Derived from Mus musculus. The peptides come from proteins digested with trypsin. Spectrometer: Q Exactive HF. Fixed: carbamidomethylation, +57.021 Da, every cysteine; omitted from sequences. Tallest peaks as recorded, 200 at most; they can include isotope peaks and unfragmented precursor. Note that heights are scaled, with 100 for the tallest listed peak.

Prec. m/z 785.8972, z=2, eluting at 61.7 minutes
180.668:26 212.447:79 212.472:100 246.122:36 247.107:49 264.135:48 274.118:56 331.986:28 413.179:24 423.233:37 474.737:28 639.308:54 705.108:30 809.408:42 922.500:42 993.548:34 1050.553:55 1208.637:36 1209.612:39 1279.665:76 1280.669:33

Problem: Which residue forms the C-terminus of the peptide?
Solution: It is arginine (R).

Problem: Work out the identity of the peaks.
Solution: 423.233 -> y3; 639.308 -> y5; 809.408 -> y6; 922.500 -> y7; 993.548 -> y8; 1050.553 -> y9; 1208.637 -> y11; 1279.665 -> y12; 274.118 -> b2-H2O; 264.135 -> a2; 1280.669 -> y12 isotope

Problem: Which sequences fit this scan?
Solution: QYAGTGALK[+42.0106]TDFTR
P(correct): 0.99

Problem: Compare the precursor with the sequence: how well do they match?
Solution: The theoretical m/z is 785.8966, which gives an error of +0.7 ppm.

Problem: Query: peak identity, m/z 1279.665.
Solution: What appears at m/z 1279.665 is y12, namely the last 12 residues (AGTGALKTDFTR), charge 1+.

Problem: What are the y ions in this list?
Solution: y3, y5, y6, y7, y8, y9, y11 and y12.

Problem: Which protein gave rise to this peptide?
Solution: Phosphatidylinositol-3-phosphatase SAC1 (Sacm1l, Q9EP69), residues 448 to 461.